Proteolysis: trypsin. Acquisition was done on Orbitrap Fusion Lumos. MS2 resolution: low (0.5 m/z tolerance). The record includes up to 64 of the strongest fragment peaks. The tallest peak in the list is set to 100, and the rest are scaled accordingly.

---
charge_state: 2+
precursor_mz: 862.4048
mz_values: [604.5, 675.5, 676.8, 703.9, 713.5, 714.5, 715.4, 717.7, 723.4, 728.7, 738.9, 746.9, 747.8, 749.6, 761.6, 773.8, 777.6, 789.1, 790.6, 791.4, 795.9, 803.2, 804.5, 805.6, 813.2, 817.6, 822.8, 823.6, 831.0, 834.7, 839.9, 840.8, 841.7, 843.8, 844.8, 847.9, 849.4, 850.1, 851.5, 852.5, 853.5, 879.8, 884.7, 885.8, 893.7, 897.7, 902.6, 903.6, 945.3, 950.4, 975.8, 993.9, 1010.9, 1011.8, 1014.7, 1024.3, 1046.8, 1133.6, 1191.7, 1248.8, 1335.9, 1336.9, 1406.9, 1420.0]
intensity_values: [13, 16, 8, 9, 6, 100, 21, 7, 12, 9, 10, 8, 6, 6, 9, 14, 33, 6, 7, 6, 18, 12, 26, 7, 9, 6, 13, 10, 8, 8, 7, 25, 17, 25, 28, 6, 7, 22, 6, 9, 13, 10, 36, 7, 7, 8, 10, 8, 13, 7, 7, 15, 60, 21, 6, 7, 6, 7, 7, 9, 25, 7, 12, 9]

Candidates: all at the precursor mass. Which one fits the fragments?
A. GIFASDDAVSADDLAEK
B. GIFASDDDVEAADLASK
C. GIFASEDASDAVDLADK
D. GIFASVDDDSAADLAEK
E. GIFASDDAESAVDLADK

The answer is B, GIFASDDDVEAADLASK.

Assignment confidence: 0.99
Fragment assignments: 604.5 is y(6); 675.5 is y(7); 703.9 is y(14)++; 777.6 is y(15)++; 804.5 is y(8); 805.6 is y(8) M+1; 853.5 is precursor-H2O++; 902.6 is b(9)-H2O; 1133.6 is y(11); 1191.7 is b(12); 1248.8 is y(12); 1335.9 is y(13); 1336.9 is y(13) M+1; 1406.9 is y(14); 1420.0 is b(14)